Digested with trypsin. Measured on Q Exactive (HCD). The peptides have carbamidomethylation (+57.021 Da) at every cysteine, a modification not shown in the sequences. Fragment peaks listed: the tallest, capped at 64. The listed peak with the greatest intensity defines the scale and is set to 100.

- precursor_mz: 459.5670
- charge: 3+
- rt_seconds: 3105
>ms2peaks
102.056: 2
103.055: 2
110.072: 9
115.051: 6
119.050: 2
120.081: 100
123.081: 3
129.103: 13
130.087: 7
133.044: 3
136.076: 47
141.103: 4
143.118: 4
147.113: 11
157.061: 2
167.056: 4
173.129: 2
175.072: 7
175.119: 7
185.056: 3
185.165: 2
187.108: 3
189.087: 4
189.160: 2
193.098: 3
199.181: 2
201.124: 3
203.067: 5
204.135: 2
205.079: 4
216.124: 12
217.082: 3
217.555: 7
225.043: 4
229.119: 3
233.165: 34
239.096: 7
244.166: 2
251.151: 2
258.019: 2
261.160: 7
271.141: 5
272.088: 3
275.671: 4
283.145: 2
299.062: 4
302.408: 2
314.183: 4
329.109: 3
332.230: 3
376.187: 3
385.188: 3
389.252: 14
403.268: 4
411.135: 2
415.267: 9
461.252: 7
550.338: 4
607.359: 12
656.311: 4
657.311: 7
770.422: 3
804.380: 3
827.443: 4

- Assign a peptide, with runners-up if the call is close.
  FLDSSGYFAK[+114.0429]K (prob. 0.99)

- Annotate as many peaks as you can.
  147.113: y1+, 389.252: y2+, 607.359: y4+, 770.422: y5+, 827.443: y6+, 261.160: b2+, 376.187: b3+, 129.103: y1-H2O+, 130.087: y1-NH3+, 233.165: a2+, 157.061: internal-SS-H2O, 175.072: internal-SS, 185.056: internal-DS-H2O, 201.124: internal-LD-CO, 203.067: internal-DS, 229.119: internal-LD, 314.183: internal-AK[+114.0429], 461.252: internal-FAK[+114.0429], 120.081: imm F, 136.076: imm Y

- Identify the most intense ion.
  m/z 120.081 is identified as imm F, representing the immonium ion of phenylalanine.